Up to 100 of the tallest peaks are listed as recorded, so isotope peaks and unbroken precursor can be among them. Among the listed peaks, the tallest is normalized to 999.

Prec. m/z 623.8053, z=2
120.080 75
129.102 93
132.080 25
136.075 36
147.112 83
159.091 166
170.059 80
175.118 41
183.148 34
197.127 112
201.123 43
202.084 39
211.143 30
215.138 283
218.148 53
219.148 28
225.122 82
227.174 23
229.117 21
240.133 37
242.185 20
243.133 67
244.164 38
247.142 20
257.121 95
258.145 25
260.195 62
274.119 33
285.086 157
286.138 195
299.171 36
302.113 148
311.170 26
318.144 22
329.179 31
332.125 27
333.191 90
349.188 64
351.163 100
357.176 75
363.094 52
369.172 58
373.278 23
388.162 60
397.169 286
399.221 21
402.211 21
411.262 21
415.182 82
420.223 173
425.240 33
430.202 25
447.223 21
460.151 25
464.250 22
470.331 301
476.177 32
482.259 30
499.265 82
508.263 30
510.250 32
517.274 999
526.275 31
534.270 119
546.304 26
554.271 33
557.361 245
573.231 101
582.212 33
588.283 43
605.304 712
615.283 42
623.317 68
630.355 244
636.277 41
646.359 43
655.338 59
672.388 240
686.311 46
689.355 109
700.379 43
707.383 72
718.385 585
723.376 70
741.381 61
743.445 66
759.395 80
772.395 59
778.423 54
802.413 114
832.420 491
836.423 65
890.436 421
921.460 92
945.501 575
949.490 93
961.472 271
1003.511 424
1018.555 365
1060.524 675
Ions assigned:
129.102 → y1-H2O
147.112 → y1
159.091 → imm(W)
242.185 → y2-H2O
260.195 → y2
274.119 → a2
302.113 → b2
363.094 → internal C[Carbamidomethyl]DS
373.278 → y3
464.250 → y8-H2O 2+
470.331 → y4
476.177 → internal LC[Carbamidomethyl]DS
557.361 → y5
672.388 → y6
832.420 → y7
945.501 → y8
1060.524 → y9
Suggested sequence: WDLC[Carbamidomethyl]DSPILK [99%]
Modified residues: carbamidomethylation on C4
Mass error: -8.3 ppm
Bonds covered: 9 of 9
Protein: 1,4-alpha-glucan branching enzyme (PPAR00522_LOCUS14959, A0A7S0YKA0)
Location: 750-759
Observed mass: 1245.596 Da
Likely co-fragmented peptide: EIGDLIANAMAK [z=2] - y2 218.148, b2 243.133, y3 349.188, b4 415.182, y4 420.223, y5 534.270, y6 605.304, y7 718.385, y10 1003.511

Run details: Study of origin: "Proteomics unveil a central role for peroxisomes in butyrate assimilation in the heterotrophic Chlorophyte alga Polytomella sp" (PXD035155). The material is from Polytomella sp. SAG 198.80. Conditions of this sample: strain: SAG 198.80; material: cells; medium: HAP medium with acetate (1 gC/L); time: exponential growth phase. Protein digestion was performed with trypsin. The mass spectrometer used for acquisition was Q Exactive HF.